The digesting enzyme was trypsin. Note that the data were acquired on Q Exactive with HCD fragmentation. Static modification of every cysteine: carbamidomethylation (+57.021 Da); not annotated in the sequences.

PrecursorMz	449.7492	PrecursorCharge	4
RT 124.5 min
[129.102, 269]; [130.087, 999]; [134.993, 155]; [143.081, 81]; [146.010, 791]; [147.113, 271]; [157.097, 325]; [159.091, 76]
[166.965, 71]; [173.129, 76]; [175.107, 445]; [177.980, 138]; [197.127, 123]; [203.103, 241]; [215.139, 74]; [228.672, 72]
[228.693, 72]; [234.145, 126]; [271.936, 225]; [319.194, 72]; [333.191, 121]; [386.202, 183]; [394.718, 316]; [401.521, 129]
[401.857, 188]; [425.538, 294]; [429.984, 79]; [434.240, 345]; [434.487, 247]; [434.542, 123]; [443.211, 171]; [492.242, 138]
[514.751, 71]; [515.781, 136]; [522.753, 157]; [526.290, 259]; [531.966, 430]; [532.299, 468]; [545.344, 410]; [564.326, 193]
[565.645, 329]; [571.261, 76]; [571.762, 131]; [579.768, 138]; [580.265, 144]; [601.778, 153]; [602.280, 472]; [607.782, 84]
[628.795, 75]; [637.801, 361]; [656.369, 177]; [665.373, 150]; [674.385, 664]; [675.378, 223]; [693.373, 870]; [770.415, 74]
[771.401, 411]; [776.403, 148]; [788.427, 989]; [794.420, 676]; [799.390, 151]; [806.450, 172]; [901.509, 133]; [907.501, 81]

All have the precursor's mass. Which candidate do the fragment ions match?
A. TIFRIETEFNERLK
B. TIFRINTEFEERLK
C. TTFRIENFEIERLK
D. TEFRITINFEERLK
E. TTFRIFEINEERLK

Option E: TTFRIFEINEERLK.

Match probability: 0.99
Ions assigned:
| m/z | ion |
|---|---|
| 130.09 | y1-NH3 |
| 788.43 | y6 |
| 674.39 | y5 |
| 532.30 | y12 3+ 13C |
| 175.11 | a2 |
| 531.97 | y12 3+ |
| 771.40 | y6-NH3 |
| 545.34 | y4 |
| 565.65 | y13 3+ |
| 394.72 | y6 2+ |
| 147.11 | y1 |
| 129.10 | y1-H2O |
| 203.10 | b2 |
| 386.20 | y6-NH3 2+ |
| 656.37 | y5-H2O |
| 515.78 | y8 2+ |
| 901.51 | y7 |
| 770.42 | y6-H2O |